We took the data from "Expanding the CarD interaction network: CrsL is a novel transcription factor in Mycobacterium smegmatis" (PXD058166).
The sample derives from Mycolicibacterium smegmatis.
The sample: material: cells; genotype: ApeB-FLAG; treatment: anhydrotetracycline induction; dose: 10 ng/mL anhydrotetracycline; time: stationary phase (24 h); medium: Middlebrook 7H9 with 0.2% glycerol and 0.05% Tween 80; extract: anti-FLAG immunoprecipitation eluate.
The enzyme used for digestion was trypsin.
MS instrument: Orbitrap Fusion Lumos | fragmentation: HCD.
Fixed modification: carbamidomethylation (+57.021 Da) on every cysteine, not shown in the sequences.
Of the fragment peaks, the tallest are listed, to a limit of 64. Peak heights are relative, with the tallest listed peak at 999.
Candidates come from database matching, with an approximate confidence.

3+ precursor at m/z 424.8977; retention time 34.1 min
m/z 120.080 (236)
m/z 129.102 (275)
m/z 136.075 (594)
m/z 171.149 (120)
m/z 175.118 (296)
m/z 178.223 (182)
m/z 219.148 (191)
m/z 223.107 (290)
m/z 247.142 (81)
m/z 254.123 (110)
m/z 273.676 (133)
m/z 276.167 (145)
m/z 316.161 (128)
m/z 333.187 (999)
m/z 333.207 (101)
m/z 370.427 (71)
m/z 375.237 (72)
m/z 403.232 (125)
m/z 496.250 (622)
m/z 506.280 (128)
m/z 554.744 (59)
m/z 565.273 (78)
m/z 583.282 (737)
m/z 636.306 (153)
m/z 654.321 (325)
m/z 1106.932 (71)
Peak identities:
| m/z | ion |
|---|---|
| 175.118 | y1+ +R |
| 276.167 | y2+ +T |
| 333.187 | y3+ +G |
| 496.250 | y4+ +Y |
| 583.282 | y5+ +S |
| 654.321 | y6+ +A |
| 506.280 | b4+ |
| 316.161 | y3-NH3+ |
| 565.273 | y5-H2O+ |
| 636.306 | y6-H2O+ |
| 219.148 | internal-FV-CO |
| 247.142 | internal-FV |
| 375.237 | internal-KFV |
| 120.080 | imm. F |
| 136.075 | imm. Y |
Potential peptides:
- MKFVLASYGTR 99%
Mods: none
Theoretical neutral mass: 1271.6696 Da
Intensity explained: 76%
Organism: Mycolicibacterium smegmatis
Precursor neutral mass: 1271.671 Da
Residues whose order the peaks leave open: M1-V4